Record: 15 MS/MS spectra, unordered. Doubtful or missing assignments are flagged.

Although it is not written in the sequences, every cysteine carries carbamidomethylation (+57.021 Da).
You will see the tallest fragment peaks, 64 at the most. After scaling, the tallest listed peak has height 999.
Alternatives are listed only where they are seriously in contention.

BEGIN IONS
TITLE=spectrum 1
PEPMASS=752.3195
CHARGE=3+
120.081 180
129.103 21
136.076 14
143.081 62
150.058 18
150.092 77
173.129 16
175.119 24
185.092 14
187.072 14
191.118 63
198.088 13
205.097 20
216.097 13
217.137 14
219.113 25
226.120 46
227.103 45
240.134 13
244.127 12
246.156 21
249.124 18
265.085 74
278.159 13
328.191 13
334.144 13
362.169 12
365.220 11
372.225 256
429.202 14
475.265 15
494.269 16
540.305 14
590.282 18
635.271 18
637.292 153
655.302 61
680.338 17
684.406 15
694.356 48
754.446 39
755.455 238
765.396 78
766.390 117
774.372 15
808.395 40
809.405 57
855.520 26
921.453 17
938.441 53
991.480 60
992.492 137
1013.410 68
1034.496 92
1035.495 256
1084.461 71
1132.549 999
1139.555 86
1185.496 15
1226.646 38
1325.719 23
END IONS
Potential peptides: unknown

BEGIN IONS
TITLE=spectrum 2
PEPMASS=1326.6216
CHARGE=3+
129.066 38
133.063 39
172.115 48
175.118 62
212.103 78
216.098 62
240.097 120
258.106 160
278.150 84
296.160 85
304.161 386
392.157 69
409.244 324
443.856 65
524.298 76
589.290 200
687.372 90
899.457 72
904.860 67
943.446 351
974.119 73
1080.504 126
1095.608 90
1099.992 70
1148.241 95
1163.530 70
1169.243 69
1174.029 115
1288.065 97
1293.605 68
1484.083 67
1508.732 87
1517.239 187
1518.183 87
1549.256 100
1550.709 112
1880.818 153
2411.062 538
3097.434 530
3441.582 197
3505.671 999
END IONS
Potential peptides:
  EQTNPPTIPIAELYPDGNFPEGQIM(+15.99)EHGPAEGIDER: 90%
Peak identities: 175.12: y1; 304.16: y2; 589.29: y5; 943.45: y9; 1080.50: y10; 1880.82: y17; 1099.99: y20^2; 2411.06: y22; 3097.43: y28; 3505.67: y32; 258.11: b2; 1518.18: b27^2; 240.10: b2-H2O; 212.10: internal-NP; 216.10: internal-TN; 278.15: internal-PPT-H2O; 296.16: internal-PPT; 409.24: internal-PPTI; 687.37: internal-PIAELY

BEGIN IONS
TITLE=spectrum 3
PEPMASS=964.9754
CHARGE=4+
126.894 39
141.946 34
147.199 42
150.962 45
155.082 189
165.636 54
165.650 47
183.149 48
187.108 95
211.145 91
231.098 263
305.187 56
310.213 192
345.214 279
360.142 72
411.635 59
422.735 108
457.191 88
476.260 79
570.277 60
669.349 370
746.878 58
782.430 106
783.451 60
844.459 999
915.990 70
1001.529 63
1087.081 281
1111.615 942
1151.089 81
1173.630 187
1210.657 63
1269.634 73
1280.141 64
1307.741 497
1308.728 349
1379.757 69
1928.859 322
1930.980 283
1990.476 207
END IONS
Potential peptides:
  TEEPLVLGDTDEQEEGLATGEQHAPVPGLPGLTMPTK: 90%
Peak identities: 345.21: y3; 476.26: y4; 844.46: y8; 422.74: y8^2; 1111.62: y11; 1307.74: y13; 1930.98: y19; 1001.53: y20^2; 1151.09: y23^2; 231.10: b2; 360.14: b3; 457.19: b4; 570.28: b5; 669.35: b6; 782.43: b7; 155.08: internal-PG; 183.15: internal-PL-CO; 211.15: internal-PL; 310.21: internal-PLV

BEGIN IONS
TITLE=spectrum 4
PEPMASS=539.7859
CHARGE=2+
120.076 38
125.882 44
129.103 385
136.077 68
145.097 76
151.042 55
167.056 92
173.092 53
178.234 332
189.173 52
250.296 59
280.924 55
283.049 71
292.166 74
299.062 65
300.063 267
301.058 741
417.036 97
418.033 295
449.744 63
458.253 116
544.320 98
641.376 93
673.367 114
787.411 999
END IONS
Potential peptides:
  YKNELQGAR: 85%
  another sequence or form: 15%
Peak identities: 544.32: y5; 673.37: y6; 787.41: y7; 458.25: y8^2; 292.17: b2; 449.74: y8-NH3^2; 136.08: immonium Y

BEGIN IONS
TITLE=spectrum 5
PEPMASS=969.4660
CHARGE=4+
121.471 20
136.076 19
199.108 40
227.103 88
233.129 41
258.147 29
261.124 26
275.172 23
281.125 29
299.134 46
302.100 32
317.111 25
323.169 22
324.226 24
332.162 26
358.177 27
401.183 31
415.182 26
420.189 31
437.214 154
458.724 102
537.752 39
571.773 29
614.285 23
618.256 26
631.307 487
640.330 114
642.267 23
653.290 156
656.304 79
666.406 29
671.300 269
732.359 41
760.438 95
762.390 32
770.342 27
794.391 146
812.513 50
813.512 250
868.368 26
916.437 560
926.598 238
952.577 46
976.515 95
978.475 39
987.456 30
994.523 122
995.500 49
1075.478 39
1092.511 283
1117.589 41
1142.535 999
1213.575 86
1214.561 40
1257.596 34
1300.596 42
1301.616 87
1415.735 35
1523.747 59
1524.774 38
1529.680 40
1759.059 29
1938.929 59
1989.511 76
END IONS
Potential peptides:
  SNDPASVPLLPPGANPPYPSNPYASASAPEPSTPGSDQK: 90%
Peak identities: 275.17: y2; 631.31: y6; 732.36: y7; 916.44: y9; 458.72: y9^2; 1142.54: y11; 571.77: y11^2; 1213.58: y12; 1300.60: y13; 317.11: b3; 671.30: b7; 994.52: b10; 258.15: y2-NH3; 614.29: y6-NH3; 1214.56: y24-NH3^2; 653.29: b7-H2O; 976.52: b10-H2O; 199.11: internal-TP; 227.10: internal-PE; 233.13: internal-PY-CO; 261.12: internal-PY; 281.13: internal-PSN-H2O; 299.13: internal-PSN; 332.16: internal-PYA; 358.18: internal-PPY; 415.18: internal-EPST; 437.21: internal-PPGAN; 656.30: internal-PPYPSN; 136.08: immonium Y

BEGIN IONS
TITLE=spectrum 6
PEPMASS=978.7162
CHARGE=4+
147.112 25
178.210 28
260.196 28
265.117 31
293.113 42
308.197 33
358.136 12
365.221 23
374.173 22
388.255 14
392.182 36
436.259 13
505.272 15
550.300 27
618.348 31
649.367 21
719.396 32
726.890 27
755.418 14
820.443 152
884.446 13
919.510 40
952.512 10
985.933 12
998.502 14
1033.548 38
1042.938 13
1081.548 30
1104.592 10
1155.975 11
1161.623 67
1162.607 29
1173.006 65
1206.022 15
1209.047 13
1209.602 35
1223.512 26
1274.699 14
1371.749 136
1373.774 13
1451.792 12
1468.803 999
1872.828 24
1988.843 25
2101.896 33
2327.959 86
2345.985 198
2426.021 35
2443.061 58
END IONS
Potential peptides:
  EYVLLHENSKDDAQDDDNQDVPPLGANVTTTEQLK: 99%
Peak identities: 147.11: y1; 260.20: y2; 388.26: y3; 719.40: y6; 820.44: y7; 919.51: y8; 1033.55: y9; 1104.59: y10; 1161.62: y11; 1274.70: y12; 1371.75: y13; 1468.80: y14; 293.11: b2; 392.18: b3; 505.27: b4; 618.35: b5; 755.42: b6; 884.45: b7; 998.50: b8; 1872.83: b16; 2101.90: b18; 1173.01: b20^2; 1451.79: y14-NH3; 374.17: b3-H2O; 1042.94: b18-NH3^2; 2327.96: b20-NH3; 2426.02: b21-H2O; 265.12: a2; 308.20: internal-PPL; 358.14: internal-DNQ; 365.22: internal-PPLG; 436.26: internal-PPLGA; 550.30: internal-PPLGAN

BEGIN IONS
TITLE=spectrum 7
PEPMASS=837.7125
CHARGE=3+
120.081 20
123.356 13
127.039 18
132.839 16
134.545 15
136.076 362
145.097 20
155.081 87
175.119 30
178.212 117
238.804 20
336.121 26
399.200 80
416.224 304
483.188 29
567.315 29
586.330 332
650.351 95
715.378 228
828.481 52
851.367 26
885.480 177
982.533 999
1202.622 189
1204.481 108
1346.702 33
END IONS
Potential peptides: none found

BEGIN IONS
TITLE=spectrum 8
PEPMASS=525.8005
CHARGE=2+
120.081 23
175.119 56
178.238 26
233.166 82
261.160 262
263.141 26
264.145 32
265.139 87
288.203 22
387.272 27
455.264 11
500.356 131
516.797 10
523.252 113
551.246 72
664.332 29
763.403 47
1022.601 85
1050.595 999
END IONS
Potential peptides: no peptide assigned

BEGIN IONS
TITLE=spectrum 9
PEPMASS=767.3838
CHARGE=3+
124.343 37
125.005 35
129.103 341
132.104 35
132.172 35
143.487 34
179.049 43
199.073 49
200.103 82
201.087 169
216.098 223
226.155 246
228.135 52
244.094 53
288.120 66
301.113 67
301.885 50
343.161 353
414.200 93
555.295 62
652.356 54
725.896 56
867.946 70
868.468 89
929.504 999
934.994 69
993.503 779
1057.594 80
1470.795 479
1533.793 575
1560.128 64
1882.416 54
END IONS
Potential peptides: unidentified

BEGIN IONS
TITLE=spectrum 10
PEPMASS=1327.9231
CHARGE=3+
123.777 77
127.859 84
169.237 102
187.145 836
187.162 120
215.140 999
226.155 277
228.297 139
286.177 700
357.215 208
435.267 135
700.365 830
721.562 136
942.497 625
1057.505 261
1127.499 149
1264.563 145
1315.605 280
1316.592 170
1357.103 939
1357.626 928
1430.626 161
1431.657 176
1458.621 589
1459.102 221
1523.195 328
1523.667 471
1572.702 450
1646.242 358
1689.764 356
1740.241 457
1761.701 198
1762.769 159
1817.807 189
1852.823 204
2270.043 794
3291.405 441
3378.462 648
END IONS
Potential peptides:
  TLAAM(+15.99)TSFVESDGEGAEPKPSVSEDDEEDELPARDEL: 90%
Peak identities: 700.37: y6; 942.50: y8; 1315.61: y11; 1430.63: y12; 2270.04: y20; 1357.10: y25^2; 215.14: b2; 286.18: b3; 357.22: b4; 1852.82: b35-NH3^2; 187.15: a2; 226.16: internal-PK

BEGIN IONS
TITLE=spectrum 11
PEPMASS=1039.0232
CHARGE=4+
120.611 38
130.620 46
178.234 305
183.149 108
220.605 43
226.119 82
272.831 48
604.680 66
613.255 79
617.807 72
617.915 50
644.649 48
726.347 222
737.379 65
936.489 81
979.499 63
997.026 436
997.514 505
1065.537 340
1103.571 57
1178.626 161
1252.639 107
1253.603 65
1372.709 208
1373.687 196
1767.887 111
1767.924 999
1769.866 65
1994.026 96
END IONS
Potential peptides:
  LPTNDNAPITNTPIEANNGNVPQPANIGHISANFIQTER: 60%
  another sequence or form: 40%
Peak identities: 1065.54: y9; 1178.63: y10; 1372.71: y12; 1767.92: y16; 997.03: y18^2; 1103.57: y20^2; 726.35: b7; 936.49: b9; 1252.64: b12; 183.15: a2; 226.12: internal-PQ

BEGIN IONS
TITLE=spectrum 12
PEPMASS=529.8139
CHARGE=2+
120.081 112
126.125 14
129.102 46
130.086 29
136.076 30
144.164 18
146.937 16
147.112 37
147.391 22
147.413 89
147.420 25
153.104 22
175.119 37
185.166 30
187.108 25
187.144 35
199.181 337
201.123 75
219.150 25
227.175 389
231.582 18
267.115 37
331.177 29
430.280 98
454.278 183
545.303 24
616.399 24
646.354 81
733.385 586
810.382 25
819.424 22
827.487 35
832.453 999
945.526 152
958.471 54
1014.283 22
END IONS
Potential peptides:
  ILVSTDLAAR: 99%
Peak identities: 175.12: y1; 430.28: y4; 545.30: y5; 646.35: y6; 733.39: y7; 832.45: y8; 945.53: y9; 227.18: b2; 199.18: a2; 187.11: internal-VS

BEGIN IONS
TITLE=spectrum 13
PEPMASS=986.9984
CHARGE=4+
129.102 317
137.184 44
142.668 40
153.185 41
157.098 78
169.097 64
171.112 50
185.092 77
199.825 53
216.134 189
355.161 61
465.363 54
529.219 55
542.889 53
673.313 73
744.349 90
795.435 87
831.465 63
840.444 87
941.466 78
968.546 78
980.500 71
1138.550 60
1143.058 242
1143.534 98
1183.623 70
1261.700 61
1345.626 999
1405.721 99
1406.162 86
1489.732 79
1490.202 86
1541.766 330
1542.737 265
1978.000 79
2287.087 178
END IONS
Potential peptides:
  SPSKPTELKPAPAADVAPTQSDSKPVPESANDSQLQEK: 60%
  another sequence or form: 40%
Peak identities: 1345.63: y12; 673.31: y12^2; 1541.77: y14; 1143.06: y21^2; 185.09: b2; 840.44: b8; 968.55: b9; 795.44: b16^2; 129.10: y1-H2O; 157.10: a2; 169.10: internal-PA; 171.11: internal-VA; 216.13: internal-SK; 355.16: internal-PAAD

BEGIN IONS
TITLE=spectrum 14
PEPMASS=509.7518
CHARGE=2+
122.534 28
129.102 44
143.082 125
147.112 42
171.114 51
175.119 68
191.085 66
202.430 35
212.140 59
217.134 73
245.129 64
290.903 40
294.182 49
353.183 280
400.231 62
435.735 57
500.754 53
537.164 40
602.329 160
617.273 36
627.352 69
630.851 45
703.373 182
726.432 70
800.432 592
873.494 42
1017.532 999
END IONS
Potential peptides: no reliable match

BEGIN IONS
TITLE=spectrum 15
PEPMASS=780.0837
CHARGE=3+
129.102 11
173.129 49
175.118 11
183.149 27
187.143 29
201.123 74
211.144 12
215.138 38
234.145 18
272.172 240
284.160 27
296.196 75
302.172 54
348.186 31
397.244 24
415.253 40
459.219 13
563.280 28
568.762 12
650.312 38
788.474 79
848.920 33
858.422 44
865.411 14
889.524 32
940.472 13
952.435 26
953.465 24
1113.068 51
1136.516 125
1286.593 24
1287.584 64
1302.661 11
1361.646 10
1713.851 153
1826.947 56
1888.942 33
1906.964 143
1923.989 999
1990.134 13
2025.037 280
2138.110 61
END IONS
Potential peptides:
  LSLLLALPSSGHDDDAVAFLQR: 40%
  another sequence or form: 60%
Peak identities: 175.12: y1; 1286.59: y11; 2025.04: y19; 2138.11: y20; 1113.07: y21^2; 201.12: b2; 296.20: b3-H2O; 173.13: a2

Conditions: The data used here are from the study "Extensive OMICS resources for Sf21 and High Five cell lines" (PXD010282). The study's record names Spodoptera frugiperda and Trichoplusia ni. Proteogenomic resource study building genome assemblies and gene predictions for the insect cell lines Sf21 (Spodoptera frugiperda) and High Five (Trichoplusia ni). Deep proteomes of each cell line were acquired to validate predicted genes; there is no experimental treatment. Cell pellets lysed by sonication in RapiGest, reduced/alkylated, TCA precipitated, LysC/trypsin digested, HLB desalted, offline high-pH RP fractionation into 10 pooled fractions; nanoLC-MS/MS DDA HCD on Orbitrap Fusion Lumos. The proteins had been digested by trypsin. Where isotope peaks gave a fragment's charge, it was converted to its singly charged m/z.